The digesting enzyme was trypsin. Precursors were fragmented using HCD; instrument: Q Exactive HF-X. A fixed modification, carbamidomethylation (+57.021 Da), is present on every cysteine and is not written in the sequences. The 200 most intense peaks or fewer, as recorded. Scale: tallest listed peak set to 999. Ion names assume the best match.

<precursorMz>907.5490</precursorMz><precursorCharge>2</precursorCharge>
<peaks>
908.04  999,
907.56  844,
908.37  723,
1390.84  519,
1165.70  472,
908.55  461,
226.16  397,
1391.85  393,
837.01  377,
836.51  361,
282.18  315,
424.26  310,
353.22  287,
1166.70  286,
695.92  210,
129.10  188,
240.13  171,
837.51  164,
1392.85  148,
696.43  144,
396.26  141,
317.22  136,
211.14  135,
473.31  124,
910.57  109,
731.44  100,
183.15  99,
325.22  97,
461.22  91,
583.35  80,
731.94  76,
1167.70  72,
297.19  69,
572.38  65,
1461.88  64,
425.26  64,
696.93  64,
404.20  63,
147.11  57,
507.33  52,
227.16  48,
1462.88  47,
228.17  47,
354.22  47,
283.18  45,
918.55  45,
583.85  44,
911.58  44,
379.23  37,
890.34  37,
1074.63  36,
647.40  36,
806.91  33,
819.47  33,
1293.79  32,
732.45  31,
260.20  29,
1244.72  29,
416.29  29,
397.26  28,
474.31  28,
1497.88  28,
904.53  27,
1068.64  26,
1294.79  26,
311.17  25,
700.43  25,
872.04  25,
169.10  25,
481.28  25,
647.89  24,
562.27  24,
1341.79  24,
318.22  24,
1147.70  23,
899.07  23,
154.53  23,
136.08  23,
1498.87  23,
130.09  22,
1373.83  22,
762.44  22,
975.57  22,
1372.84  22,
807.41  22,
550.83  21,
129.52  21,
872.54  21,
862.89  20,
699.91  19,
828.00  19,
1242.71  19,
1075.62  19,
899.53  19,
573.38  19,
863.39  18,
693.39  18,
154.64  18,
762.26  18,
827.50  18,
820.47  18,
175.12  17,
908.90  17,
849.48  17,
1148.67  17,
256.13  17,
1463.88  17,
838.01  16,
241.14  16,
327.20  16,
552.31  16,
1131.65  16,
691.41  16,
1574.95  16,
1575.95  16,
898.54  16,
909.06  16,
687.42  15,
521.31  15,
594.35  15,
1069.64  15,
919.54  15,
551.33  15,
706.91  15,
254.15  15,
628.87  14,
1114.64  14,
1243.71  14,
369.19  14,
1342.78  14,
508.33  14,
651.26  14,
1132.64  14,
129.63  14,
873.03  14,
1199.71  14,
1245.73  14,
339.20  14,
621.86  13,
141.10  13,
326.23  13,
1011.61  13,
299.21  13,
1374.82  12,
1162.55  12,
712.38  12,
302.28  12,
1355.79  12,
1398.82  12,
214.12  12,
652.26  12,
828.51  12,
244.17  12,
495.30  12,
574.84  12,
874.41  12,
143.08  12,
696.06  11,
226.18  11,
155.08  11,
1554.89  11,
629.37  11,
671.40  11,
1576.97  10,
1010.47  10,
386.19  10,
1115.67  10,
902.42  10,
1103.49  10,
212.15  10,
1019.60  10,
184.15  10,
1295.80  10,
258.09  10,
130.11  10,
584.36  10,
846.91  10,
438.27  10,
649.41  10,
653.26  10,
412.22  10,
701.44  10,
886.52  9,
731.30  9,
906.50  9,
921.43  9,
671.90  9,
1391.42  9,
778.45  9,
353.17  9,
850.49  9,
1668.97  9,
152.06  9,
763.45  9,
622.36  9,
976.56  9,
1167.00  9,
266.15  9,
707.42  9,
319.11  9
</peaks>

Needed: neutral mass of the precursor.
It is 1813.083 Da, since (m/z − 1.00728) × 2 gives that value.

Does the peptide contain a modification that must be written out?
No, none to report.

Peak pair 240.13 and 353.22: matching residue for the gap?
The residue matching the gap of 113.09 is leucine or isoleucine (L/I), residue mass 113.08.

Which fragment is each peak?
- 147.11: y1+
- 260.20: y2+
- 317.22: y3+
- 416.29: y4+
- 473.31: y5+
- 572.38: y6+
- 910.57: y9+
- 1011.61: y10+
- 1068.64: y11+
- 1165.70: y12+
- 583.35: y12++
- 1293.79: y13+
- 647.40: y13++
- 1390.84: y14+
- 695.92: y14++
- 1461.88: y15+
- 731.44: y15++
- 836.51: y17++
- 143.08: b2+
- 240.13: b3+
- 353.22: b4+
- 424.26: b5+
- 521.31: b6+
- 649.41: b7+
- 904.53: b10+
- 1242.71: b13+
- 621.86: b13++
- 1341.79: b14+
- 671.40: b14++
- 1398.82: b15+
- 699.91: b15++
- 1497.88: b16+
- 129.10: y1-H2O+
- 130.09: y1-NH3+
- 299.21: y3-H2O+
- 1148.67: y12-NH3+
- 1372.84: y14-H2O+
- 1373.83: y14-NH3+
- 687.42: y14-NH3++
- 886.52: b10-H2O+
- 325.22: a4+
- 396.26: a5+
- 898.54: prec-H2O++
- 141.10: AP-CO internal
- 155.08: PG internal
- 169.10: AP internal
- 183.15: PL-CO internal
- 211.14: PL internal
- 214.12: GVG internal
- 226.16: PK internal
- 256.13: PGT internal
- 282.18: APL internal
- 297.19: APK internal
- 327.20: GVGL internal
- 339.20: PLQ internal
- 379.23: PLAP internal
- 438.27: PLQV internal
- 481.28: PKPGT internal
- 507.33: PLAPK internal
- 184.15: PL-CO internal iso1
- 212.15: PL internal iso1
- 227.16: PK internal iso1
- 241.14: b3+ iso1
- 283.18: APL internal iso1
- 318.22: y3+ iso1
- 326.23: a4+ iso1
- 354.22: b4+ iso1
- 397.26: a5+ iso1
- 425.26: b5+ iso1
- 474.31: y5+ iso1
- 508.33: PLAPK internal iso1
- 573.38: y6+ iso1
- 583.85: y12++ iso1
- 584.36: y12++ iso2
- 622.36: b13++ iso1
- 647.89: y13++ iso1
- 671.90: b14++ iso1
- 696.43: y14++ iso1
- 696.93: y14++ iso2
- 731.94: y15++ iso1
- 732.45: y15++ iso2
- 837.01: y17++ iso1
- 837.51: y17++ iso2
- 838.01: y17++ iso3
- 911.58: y9+ iso1
- 1069.64: y11+ iso1
- 1166.70: y12+ iso1
- 1167.70: y12+ iso2
- 1243.71: b13+ iso1
- 1294.79: y13+ iso1
- 1295.80: y13+ iso2
- 1374.82: y14-NH3+ iso1
- 1391.85: y14+ iso1
- 1392.85: y14+ iso2
- 1462.88: y15+ iso1
- 1463.88: y15+ iso2
- 1498.87: b16+ iso1

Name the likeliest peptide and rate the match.
AAPLAPKPGTPLQVGVGLK
Estimated confidence: confident

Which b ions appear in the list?
b2, b3, b4, b5, b6, b7, b10, b13, b14, b15 and b16.

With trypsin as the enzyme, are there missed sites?
Zero.

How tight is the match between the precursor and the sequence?
Calculated m/z 907.5486 implies an error of +0.5 ppm.

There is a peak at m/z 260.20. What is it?
What appears at m/z 260.20 is y2+, namely the last 2 residues (LK), charge 1+.